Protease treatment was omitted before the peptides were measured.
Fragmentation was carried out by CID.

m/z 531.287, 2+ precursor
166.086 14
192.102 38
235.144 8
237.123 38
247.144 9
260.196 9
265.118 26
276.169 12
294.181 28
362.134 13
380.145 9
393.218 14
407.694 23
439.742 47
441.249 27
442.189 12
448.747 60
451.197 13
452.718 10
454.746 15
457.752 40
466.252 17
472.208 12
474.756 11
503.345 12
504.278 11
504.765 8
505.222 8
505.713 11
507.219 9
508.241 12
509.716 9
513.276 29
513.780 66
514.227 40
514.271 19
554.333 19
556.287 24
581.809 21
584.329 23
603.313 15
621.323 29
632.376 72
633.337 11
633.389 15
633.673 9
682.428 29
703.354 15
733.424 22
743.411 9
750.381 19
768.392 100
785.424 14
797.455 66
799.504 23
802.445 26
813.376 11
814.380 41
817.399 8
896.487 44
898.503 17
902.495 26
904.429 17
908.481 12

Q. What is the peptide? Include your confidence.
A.
  YTDKLFKF [99%]

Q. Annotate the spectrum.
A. 166.086 is y1 | 237.123 is a2 | 265.118 is b2 | 276.169 is y2-18 | 294.181 is y2 | 362.134 is b3-18 | 380.145 is b3 | 439.742 is b7-18(2+) | 441.249 is y3 | 448.747 is b7(2+) | 504.278 is int. DKLF | 508.241 is b4 | 554.333 is y4 | 603.313 is b5-18 | 621.323 is b5 | 682.428 is y5 | 750.381 is b6-18 | 768.392 is b6 | 797.455 is y6 | 896.487 is b7 | 898.503 is y7

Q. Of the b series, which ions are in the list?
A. b2, b3, b4, b5, b6 and b7.

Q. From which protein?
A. Cartilage acidic protein 1 (CRTAC1, Q9NQ79), residues 145 to 152.

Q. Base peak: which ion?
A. The signal at m/z 768.392 is annotated b6: the first 6 residues (YTDKLF), charge 1+.

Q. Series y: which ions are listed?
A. y1, y2, y3, y4, y5, y6 and y7.